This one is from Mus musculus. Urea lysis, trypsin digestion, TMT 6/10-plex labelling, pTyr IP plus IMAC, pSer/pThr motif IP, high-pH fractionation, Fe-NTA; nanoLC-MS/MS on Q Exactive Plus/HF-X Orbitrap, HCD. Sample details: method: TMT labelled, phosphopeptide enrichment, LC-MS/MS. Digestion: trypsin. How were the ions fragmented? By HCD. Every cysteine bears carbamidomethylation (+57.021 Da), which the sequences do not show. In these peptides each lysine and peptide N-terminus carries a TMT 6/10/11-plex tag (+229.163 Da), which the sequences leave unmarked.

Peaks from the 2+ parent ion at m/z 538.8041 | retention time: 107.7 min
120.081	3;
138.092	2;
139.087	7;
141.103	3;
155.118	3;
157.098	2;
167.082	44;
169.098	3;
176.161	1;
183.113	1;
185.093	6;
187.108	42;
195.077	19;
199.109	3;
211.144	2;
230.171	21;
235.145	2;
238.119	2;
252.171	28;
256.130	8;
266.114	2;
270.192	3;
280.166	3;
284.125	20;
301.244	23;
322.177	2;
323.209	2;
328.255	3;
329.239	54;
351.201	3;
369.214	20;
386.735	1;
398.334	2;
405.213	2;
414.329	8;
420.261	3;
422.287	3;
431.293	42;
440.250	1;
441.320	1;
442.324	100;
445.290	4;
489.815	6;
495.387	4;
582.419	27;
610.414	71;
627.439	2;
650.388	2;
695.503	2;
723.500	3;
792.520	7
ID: VLPALS[Phospho]PA
Confidence in the match: almost certain, 99%
Modified residues: phosphorylation on S6; Precursor mass error: +5.1 ppm; Share of listed intensity explained: 64%; Taxon: Mus musculus; Neutral mass: 1075.594 Da
Fragment ions: 169.10 y2-H2O, 187.11 y2, 211.14 internal LP, 230.17 cleaved tag, 256.13 y3-H3PO4, 301.24 a1, 329.24 b1, 369.21 y4-H3PO4, 414.33 a2, 440.25 y5-H3PO4, 442.32 b2, 489.82 precursor-H3PO4^2+, 582.42 a4, 610.41 b4, 650.39 y7-H3PO4, 695.50 a5, 723.50 b5, 792.52 b6-H3PO4